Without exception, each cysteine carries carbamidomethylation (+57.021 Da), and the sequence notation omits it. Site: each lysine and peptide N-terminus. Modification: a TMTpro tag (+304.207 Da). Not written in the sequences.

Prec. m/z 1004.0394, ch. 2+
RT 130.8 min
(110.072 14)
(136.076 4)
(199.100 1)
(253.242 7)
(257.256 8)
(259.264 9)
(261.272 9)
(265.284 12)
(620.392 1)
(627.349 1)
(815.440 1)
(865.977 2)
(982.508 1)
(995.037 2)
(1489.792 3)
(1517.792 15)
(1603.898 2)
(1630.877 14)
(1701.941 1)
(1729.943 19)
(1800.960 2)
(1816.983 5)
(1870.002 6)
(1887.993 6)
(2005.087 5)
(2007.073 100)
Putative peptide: LTTPTYGDLNHLVSAT
Reliability: fairly confident
PTMs: only the fixed ones
Chemical formula: C83[13C]7H144N20[15N]2O29
Calculated monoisotopic mass: 2006.0645 Da
Precursor mass error: -0.1 ppm
Share of listed intensity explained: 76%
Bonds covered: 7 of 15
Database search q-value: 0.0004
Fragment annotation: {"110.072": "imm H", "136.076": "imm Y", "620.392": "b3", "627.349": "y6", "995.037": "parent-18^2", "1489.792": "a11", "1517.792": "b11", "1630.877": "b12", "1701.941": "a13", "1729.943": "b13", "1816.983": "b14", "1870.002": "b15-18", "1887.993": "b15", "2007.073": "parent"}

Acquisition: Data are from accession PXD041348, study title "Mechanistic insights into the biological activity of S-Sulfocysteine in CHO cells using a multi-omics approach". The sample was sourced from Cricetulus griseus. The digesting enzyme was trypsin. Instrument used: timsTOF Pro.